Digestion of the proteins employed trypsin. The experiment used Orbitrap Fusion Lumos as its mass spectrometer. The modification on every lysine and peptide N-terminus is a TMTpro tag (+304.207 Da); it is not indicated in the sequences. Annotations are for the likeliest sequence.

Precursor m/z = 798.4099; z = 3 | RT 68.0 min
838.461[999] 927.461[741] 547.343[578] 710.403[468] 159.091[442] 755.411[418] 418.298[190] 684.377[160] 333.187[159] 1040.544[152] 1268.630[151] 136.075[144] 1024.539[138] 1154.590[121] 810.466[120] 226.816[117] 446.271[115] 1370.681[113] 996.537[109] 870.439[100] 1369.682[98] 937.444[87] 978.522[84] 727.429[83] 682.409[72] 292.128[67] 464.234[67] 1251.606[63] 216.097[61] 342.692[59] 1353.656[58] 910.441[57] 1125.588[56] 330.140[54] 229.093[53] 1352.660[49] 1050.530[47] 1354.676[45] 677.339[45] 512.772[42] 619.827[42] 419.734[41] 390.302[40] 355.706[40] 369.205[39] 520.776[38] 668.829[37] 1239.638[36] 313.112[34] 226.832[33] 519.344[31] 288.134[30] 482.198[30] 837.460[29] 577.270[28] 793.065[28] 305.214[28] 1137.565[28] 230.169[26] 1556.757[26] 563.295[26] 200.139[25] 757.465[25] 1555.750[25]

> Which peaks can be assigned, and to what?
136.075 imm. Y, 159.091 imm. W, 216.097 internal TN, 229.093 internal NN, 288.134 internal WT, 292.128 internal YQ, 305.214 intact tag, 330.140 internal TNN, 333.187 y3, 342.692 y6(2+), 369.205 y7-H2O(2+), 390.302 a1, 418.298 b1, 446.271 y4, 464.234 y9(2+), 519.344 a2, 520.776 y10(2+), 547.343 b2, 682.409 a3, 684.377 y6, 710.403 b3, 755.411 y7, 810.466 a4, 838.461 b4, 870.439 y8, 910.441 y9-NH3, 927.461 y9, 1024.539 b5, 1040.544 y10, 1050.530 b16-H2O(2+), 1125.588 b6, 1137.565 y11-NH3, 1154.590 y11, 1239.638 b7, 1251.606 y12-NH3, 1268.630 y12, 1352.660 y13-NH3, 1353.656 y13-NH3 13C, 1369.682 y13, 1370.681 y13 13C, 1555.750 y14, 1556.757 y14 13C

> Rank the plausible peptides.
LEYQWTNNIGDAHTIGTR
Confidence: secure, 99%

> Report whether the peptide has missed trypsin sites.
Missed cleavages: none.